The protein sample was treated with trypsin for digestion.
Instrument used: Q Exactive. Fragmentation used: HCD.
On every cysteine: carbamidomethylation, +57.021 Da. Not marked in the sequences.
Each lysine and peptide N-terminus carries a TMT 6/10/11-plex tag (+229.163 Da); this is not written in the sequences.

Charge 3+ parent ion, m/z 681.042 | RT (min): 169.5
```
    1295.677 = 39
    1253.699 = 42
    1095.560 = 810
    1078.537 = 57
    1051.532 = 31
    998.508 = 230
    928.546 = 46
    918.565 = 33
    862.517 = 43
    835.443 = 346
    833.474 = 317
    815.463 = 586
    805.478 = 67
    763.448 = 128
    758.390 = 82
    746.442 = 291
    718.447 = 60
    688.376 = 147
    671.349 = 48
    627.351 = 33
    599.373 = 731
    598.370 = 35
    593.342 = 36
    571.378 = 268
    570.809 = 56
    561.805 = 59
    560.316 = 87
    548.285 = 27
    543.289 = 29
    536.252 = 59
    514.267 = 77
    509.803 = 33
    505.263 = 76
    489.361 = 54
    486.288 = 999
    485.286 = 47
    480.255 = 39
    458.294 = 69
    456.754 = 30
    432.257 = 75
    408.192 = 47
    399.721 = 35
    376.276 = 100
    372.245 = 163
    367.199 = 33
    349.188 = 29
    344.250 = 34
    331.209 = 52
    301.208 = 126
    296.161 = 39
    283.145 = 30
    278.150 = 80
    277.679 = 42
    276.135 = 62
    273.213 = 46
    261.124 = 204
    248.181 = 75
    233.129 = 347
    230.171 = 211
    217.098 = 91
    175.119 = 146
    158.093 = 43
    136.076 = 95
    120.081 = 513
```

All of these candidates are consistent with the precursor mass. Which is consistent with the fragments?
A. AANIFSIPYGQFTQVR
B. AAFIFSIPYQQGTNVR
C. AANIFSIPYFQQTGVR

C

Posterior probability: 99%
Fragment assignments: 175.119 (y1); 331.209 (y3); 432.257 (y4); 560.316 (y5); 688.376 (y6); 835.443 (y7); 998.508 (y8); 1095.560 (y9); 548.285 (y9++); 1295.677 (y11); 301.208 (b1); 372.245 (b2); 486.288 (b3); 599.373 (b4); 746.442 (b5); 833.474 (b6); 158.093 (y1-NH3); 543.289 (y5-NH3); 671.349 (y6-NH3); 1078.537 (y9-NH3); 815.463 (b6-H2O); 928.546 (b7-H2O); 273.213 (a1); 344.250 (a2); 458.294 (a3); 571.378 (a4); 718.447 (a5); 805.478 (a6); 233.129 (int PY-CO); 261.124 (int PY); 276.135 (int FQ); 408.192 (int PYF); 536.252 (int PYFQ); 120.081 (imm. F); 136.076 (imm. Y); 230.171 (tag ion)